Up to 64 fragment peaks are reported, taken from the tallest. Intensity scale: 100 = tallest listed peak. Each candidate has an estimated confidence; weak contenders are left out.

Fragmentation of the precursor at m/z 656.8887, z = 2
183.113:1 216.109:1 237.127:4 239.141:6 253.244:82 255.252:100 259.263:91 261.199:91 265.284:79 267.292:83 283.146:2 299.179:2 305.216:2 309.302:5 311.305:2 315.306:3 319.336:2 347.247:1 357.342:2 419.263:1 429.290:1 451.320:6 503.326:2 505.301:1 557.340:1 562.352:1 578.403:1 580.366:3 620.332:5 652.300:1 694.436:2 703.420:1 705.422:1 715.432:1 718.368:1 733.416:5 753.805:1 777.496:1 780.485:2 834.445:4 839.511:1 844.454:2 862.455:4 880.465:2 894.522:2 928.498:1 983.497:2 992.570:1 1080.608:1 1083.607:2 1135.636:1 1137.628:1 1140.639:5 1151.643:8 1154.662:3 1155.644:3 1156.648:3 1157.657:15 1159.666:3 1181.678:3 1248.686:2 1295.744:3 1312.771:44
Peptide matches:
- [TMTpro]-GGNLSEK[TMTpro] (0.90)
Mods: a TMTpro tag on the N-terminus and a TMTpro tag on K7; Elemental formula: C44[13C]14H99N11[15N]4O18; Calculated monoisotopic mass: 1311.7644 Da; Error: -1.2 ppm; Cleavages seen: 4 of 6; Source protein: Kyphoscoliosis peptidase (I79_008400, G3HD27); Taxon: Cricetulus griseus
Explained peaks: 1312.771 = parent | 451.320 = y1 | 733.416 = b5 | 862.455 = b6 | 580.366 = y2 | 894.522 = y5 | 780.485 = y4 | 844.454 = b6-H2O | 305.216 = cleaved tag | 419.263 = b2 | 562.352 = y2-H2O | 505.301 = a3 | 705.422 = a5

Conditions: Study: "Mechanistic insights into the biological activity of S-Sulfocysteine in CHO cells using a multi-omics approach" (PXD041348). Sampled organism(s): Cricetulus griseus. Experimental condition: run type: fraction series; strain: CHO-K1 GS; material: cells; extract: tryptic peptides, high pH reversed-phase fraction; fraction: fraction 3. The sample was digested using trypsin. Measurements were performed with timsTOF Pro as the instrument.